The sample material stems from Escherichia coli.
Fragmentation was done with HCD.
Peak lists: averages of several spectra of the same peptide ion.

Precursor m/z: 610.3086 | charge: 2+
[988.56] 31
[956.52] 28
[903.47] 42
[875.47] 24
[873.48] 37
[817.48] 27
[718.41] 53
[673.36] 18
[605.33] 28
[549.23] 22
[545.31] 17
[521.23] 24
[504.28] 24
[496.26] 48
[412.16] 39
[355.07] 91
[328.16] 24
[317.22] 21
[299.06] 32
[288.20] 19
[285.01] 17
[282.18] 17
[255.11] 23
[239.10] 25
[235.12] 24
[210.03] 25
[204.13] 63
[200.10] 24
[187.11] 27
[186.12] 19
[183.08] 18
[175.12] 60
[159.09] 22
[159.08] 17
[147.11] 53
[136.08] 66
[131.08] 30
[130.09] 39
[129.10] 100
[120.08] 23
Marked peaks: y1 (175.12) | b2-NH3 (183.08) | b2 (200.10) | y2 (288.20) | y4 (545.31) | y5 (673.36) | y7 (873.48) | y8-CH4SO (956.52)
Putative peptide: AQM[Oxidation]SLQQELR
How sure: strong
Intensity explained: 17%
Bonds covered: 6 of 9
Protein match: Isoaspartyl peptidase (iaaA, P37595)
Organism: Escherichia coli